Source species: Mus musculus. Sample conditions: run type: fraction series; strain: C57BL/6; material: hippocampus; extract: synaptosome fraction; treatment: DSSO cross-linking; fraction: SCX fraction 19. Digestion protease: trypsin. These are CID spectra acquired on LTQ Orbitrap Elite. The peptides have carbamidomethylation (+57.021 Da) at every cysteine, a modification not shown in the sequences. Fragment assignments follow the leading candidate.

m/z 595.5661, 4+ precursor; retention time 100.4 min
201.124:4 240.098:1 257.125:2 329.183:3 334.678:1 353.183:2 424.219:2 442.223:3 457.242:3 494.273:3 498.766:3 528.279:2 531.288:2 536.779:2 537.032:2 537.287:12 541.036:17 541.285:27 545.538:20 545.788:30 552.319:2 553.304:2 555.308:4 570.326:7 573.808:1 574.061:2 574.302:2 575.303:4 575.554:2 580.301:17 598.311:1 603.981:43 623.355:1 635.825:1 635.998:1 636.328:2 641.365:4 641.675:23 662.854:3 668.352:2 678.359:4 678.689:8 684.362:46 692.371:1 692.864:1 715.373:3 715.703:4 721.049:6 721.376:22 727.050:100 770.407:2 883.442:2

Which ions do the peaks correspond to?
ion	m/z
y4	531.29
y5 +H	668.35
y5²⁺	334.68
y8 +GSA	883.44
y8²⁺	442.22
y9²⁺ +L	498.77
y10²⁺ +L	555.31
y12²⁺ +SQ	662.85
y13³⁺ +R	494.27
y14³⁺ +E	537.29
y15³⁺ +E	580.30
y16³⁺ +A	603.98
y17³⁺ +L	641.68
y18³⁺ +Q	684.36
y19³⁺ +Q	727.05
y19⁴⁺	545.54
y20⁴⁺ +L	573.81
b2 +SL	201.12
b3 +Q	329.18
b4 +Q	457.24
b5 +L	570.33
b6 +A	641.37
b7 +E	770.41
b9²⁺ +ER	528.28
b11²⁺ +SQ	635.83
b12²⁺ +L	692.37
y6-H2O	721.38
b5-H2O	552.32
b5-NH3	553.30
b6-H2O	623.36
internal QQ	257.13
y19⁴⁺ isotope	545.79
y20⁴⁺ isotope	574.06
b11²⁺ isotope	636.33

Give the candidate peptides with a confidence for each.
SLQQLAEERSQLLGSAHEVQR
Probability: 99%
Lower-ranked matches: none found